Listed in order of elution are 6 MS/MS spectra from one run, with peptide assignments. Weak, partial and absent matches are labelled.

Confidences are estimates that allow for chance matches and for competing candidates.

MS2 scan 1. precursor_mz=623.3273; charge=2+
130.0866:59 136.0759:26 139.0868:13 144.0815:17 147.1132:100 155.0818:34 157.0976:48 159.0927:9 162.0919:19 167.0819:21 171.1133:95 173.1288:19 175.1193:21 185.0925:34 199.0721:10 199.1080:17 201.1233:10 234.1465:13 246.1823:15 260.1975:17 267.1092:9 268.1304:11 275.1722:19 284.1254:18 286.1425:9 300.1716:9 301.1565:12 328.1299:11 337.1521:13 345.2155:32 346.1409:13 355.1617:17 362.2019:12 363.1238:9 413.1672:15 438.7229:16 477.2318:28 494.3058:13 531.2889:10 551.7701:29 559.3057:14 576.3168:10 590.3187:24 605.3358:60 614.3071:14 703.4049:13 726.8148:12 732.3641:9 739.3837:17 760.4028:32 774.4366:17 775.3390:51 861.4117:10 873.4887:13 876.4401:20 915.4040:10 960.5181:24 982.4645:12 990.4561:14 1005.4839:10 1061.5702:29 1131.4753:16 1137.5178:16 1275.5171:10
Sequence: [Acetyl]-AATSIHEFTVK
Match probability: 0.85
Other possibilities: none of these 0.15
Bonds covered: 7 of 10
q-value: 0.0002
Protein: Glutathione peroxidase (gpx, Q4H1F9)
Fragment matches:
- 147.1132: y1
- 605.3358: y5-H2O
- 130.0866: y1-NH3
- 157.0976: a2
- 185.0925: b2
- 760.4028: y6
- 1061.5702: y9
- 960.5181: y8
- 167.0819: b2-H2O
- 355.1617: b4-H2O
- 246.1823: y2
- 873.4887: y7
- 494.3058: y4
- 982.4645: b9-H2O
- 268.1304: b3-H2O
- 531.2889: y9^2
- 286.1425: b3

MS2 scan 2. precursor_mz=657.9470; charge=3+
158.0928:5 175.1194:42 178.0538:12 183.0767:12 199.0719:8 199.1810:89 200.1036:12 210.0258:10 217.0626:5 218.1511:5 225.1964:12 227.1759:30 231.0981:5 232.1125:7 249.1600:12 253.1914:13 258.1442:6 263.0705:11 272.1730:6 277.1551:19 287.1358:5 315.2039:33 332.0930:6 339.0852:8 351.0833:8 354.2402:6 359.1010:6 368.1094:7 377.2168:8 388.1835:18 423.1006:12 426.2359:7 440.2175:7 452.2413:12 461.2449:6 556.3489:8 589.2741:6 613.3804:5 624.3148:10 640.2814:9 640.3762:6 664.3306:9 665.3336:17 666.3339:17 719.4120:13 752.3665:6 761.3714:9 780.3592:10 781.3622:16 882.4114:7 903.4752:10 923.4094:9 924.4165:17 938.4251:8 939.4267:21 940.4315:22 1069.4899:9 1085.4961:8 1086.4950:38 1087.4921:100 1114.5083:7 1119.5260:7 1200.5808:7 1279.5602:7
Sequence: M[Oxidation]DC[Carbamidomethyl]VGIC[Carbamidomethyl]GSDVHYWQK with an M+1 precursor
Match probability: 0.90
Bonds covered: 6 of 15
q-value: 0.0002
Fragment matches:
- 423.1006: b3
- 263.0705: b2
- 624.3148: y4
- 640.2814: y10^2
- 761.3714: y5
- 199.0719: b2-CH4SO
- 1279.5602: y10
- 1119.5260: y9
- 258.1442: y2-NH3
- 359.1010: b3-CH4SO

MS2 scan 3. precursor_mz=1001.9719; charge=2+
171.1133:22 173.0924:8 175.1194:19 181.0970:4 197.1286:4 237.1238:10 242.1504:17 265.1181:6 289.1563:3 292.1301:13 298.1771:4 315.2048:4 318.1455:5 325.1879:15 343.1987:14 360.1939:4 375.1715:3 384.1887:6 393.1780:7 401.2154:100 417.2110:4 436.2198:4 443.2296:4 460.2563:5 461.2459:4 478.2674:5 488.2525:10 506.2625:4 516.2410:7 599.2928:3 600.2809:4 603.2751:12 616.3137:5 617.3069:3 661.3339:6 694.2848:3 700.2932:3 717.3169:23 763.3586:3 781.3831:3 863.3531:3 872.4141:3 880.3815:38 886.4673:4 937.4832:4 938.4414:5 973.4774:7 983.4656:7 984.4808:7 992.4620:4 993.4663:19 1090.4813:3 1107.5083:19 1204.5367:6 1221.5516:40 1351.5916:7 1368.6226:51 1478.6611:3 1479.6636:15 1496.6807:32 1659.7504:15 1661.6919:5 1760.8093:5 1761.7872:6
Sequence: GLATYQFNNLYNSDPER with an M+1 precursor
Match probability: 0.99
Bonds covered: 14 of 16
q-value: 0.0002
Protein: Uncharacterized protein (A0A8R2R377)
Fragment matches:
- 401.2154: y3
- 1368.6226: y11
- 1221.5516: y10
- 880.3815: y7
- 1496.6807: y12
- 717.3169: y6
- 171.1133: b2
- 993.4663: y8
- 1107.5083: y9
- 175.1194: y1
- 242.1504: b3
- 1659.7504: y13
- 325.1879: b4-H2O
- 1479.6636: y12-NH3
- 343.1987: b4
- 292.1301: internal-YQ
- 603.2751: y5
- 237.1238: internal-TY-CO
- 488.2525: b5-H2O
- 173.0924: internal-AT
- 393.1780: internal-TYQ
- 516.2410: y4
- 1351.5916: y11-NH3
- 265.1181: internal-TY
- 1204.5367: y10-NH3
- 384.1887: y3-NH3
- 478.2674: a5
- 616.3137: b6-H2O
- 506.2625: b5
- 992.4620: parent-H2O^2
- 315.2048: a4
- 863.3531: y7-NH3
- 700.2932: y6-NH3
- 1478.6611: y12-H2O
- 781.3831: b7
- 1090.4813: y9-NH3

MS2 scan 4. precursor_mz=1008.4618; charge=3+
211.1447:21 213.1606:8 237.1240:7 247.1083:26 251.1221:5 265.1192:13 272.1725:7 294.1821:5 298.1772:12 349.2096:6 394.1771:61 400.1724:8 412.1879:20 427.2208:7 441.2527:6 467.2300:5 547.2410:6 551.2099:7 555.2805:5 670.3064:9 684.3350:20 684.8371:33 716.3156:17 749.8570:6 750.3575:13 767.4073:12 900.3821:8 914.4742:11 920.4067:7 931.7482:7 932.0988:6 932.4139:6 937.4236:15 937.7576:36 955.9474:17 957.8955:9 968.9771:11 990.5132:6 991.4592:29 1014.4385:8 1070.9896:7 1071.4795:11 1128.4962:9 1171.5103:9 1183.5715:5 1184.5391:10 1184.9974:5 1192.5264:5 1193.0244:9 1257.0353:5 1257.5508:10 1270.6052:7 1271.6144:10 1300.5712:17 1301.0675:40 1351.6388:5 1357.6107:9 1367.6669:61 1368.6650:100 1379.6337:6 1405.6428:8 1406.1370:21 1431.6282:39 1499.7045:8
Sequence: LVPLSEQ[Deamidated]DLIDC[Carbamidomethyl]AHPYGGHGC[Carbamidomethyl]SGTWPR
Match probability: 0.65
Other possibilities: LVPLSEQDLIDC[Carbamidomethyl]AHPYGGHGC[Carbamidomethyl]SGTWPR with an M+1 precursor 0.20
Fragment matches, taking the likeliest candidate:
- 1301.0675: y23^2
- 1431.6282: y13
- 1406.1370: y25^2
- 716.3156: y13^2
- 298.1772: internal-PLS
- 1257.5508: y22^2
- 957.8955: y17^2
- 1128.4962: y20^2
- 1193.0244: y21^2
- 1357.6107: y24^2
- 1171.5103: y11
- 1014.4385: y18^2
- 213.1606: b2
- 900.3821: y16^2
- 1070.9896: y19^2
- 920.4067: y8
- 427.2208: internal-PLSE
- 272.1725: y2

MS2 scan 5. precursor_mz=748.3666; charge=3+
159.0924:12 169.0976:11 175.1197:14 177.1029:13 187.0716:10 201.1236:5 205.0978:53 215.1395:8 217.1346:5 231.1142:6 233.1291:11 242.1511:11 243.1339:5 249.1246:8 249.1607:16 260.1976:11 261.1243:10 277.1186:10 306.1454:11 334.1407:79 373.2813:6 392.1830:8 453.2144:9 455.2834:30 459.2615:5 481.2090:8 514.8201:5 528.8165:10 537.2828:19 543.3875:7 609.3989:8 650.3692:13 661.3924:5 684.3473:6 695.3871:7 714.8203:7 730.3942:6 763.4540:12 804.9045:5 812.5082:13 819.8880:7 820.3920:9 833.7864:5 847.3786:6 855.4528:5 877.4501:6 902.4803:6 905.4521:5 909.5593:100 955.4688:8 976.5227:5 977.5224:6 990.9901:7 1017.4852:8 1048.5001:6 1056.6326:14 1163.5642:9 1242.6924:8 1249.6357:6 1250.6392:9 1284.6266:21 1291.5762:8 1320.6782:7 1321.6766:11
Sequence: LYDVLPLHQDWAVEDC[Carbamidomethyl]IR with an M+1 precursor
Match probability: 0.55
Other possibilities: none of these 0.45
Fragment matches:
- 249.1607: a2
- 175.1197: y1
- 159.0924: Imm-W
- 820.3920: y13^2 isotope
- 392.1830: b3
- 1291.5762: y10
- 819.8880: y13^2
- 714.8203: y11^2
- 1048.5001: y8

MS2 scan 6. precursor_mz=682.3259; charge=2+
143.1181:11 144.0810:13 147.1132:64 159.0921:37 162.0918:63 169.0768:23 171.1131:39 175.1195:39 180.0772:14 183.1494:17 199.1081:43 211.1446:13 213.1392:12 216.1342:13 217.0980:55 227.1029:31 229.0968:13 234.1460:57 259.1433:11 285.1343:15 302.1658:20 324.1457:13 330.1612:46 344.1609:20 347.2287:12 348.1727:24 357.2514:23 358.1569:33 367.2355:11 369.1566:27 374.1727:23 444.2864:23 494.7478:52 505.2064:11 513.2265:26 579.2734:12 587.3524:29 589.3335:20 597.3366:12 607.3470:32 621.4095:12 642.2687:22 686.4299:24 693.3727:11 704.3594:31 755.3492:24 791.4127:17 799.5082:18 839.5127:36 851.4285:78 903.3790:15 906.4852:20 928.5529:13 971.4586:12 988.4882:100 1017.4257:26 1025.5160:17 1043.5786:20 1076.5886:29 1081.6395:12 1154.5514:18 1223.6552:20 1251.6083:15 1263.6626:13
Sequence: [Acetyl]-FWHFDQNLSK
Match probability: 0.80
Other possibilities: none of these 0.20
Fragment matches:
- 988.4882: y8
- 851.4285: y7
- 147.1132: y1
- 162.0918: a1
- 234.1460: y2
- 494.7478: y8^2
- 159.0921: Imm-W
- 358.1569: b2-H2O
- 704.3594: y6
- 513.2265: b3
- 1017.4257: b7
- 348.1727: a2
- 589.3335: y5
- 285.1343: internal-HF
- 903.3790: b6
- 324.1457: internal-WH
- 216.1342: y2-H2O
- 579.2734: y9-NH3^2
- 971.4586: y8-NH3
- 347.2287: y3
- 505.2064: internal-FDQN

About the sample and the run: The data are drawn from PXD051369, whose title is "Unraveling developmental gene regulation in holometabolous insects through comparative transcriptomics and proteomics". Species of origin: Bombyx mori. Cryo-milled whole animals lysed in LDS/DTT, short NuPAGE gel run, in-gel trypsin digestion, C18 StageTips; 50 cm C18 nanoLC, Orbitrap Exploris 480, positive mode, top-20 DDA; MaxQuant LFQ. Sample conditions: material: whole animal; time: pupa, day 3 post-pupation; stage: pupa. The protein sample was treated with trypsin for digestion. MS/MS on Orbitrap Exploris 480, fragmentation by HCD.